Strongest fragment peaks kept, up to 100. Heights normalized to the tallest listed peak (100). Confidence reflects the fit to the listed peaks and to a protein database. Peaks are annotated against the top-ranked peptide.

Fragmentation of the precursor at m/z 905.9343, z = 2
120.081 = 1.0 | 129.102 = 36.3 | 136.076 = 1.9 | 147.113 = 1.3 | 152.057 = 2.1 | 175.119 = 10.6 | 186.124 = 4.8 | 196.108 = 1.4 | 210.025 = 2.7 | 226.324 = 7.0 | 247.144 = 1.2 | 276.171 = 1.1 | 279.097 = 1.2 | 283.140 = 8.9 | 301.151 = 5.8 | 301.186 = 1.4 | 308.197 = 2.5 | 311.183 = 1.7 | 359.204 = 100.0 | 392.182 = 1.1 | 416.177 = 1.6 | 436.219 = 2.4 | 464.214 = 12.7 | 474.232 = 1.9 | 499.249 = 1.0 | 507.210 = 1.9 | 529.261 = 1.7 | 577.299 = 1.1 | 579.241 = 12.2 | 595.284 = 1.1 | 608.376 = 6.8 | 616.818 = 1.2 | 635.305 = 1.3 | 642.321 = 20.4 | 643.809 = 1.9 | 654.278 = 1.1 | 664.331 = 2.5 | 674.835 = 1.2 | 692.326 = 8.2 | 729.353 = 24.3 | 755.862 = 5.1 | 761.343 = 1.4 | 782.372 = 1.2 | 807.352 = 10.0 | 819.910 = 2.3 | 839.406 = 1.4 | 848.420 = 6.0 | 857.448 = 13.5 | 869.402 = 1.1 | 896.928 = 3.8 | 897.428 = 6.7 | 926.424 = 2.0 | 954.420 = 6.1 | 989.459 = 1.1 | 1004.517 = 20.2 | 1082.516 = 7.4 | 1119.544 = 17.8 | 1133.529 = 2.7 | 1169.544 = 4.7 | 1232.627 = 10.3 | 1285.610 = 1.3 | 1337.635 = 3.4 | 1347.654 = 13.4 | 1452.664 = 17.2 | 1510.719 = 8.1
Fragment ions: imm(F) 120.081, imm(Y) 136.076, y1 175.119, int. GK 186.124, int. FK 276.171, int. YD 279.097, b3-H2O 283.140, b3 301.151, y3 359.204, int. YDL 392.182, a4 436.219, b4 464.214, y4 474.232, int. YDLD 507.210, b5 579.241, y11^2 616.818, y6 642.321, a6 664.331, b6 692.326, y7 729.353, y13^2 755.862, b7 807.352, y14^2 819.910, y15^2 848.420, y8 857.448, parent-H2O^2 896.928, parent-NH3^2 897.428, a8 926.424, b8 954.420, y9 1004.517, b9 1082.516, y10 1119.544, b10 1169.544, y11 1232.627, b12 1337.635, y12 1347.654, b13 1452.664, y13 1510.719
Peptide candidates:
1. DGKYDLDFKSPADPSR, probability 99%
Modified residues: none; Molecular formula: C79H119N21O28; Calculated monoisotopic mass: 1809.8533 Da; Mass error: +0.4 ppm; Explained intensity: 82%; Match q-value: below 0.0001; Species: Rattus norvegicus; Observed mass: 1809.854 Da; Residues the ladder does not order: P11-A12, P14-S15

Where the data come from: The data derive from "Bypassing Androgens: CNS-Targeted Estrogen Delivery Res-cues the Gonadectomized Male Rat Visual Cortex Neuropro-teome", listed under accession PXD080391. Sample source (organism): Rattus norvegicus. Recorded for this sample: strain: Brown Norway; material: visual cortex. Proteolytic enzyme: trypsin. Acquisition was done on Orbitrap Exploris 480.